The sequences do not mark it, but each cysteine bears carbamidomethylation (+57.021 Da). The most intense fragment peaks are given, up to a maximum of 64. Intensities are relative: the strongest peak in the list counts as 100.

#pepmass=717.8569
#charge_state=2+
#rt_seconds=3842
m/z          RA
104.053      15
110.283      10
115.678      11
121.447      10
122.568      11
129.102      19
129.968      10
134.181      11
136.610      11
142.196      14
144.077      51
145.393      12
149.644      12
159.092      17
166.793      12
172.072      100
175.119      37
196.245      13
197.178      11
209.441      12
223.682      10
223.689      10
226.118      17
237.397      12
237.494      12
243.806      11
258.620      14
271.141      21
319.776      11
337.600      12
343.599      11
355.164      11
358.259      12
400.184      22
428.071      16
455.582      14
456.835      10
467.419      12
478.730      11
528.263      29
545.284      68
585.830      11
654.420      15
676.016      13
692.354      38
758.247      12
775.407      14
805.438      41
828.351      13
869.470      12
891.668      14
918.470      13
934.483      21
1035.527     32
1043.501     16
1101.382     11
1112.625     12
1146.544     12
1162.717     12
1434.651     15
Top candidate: (carb)-QVETELFPCLR, probability 99%
PTMs: carbamylation on the N-terminus
Elemental formula: C62H99N17O20S
Mass error: +1.4 ppm
Explained intensity: 43%
Backbone bonds with an ion: 8 of 10
Order not fixed by the main ion series: P8-L10
Labelled peaks:
- a1, 144.08
- b1, 172.07
- y1, 175.12
- b2, 271.14
- b3, 400.18
- y4-NH3, 528.26
- y4, 545.28
- y5, 692.35
- y6, 805.44
- y7, 934.48
- y8, 1035.53

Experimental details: Biological source: Homo sapiens. Experimental condition: clinical group: histologically normal; time: adult; material: monocytes; extract: basic reversed-phase peptide fractionation; method: basic reversed-phase fractionation, LTQ Orbitrap Velos; fraction: 12. The proteins had been digested by trypsin. For these spectra the fragmentation method was HCD.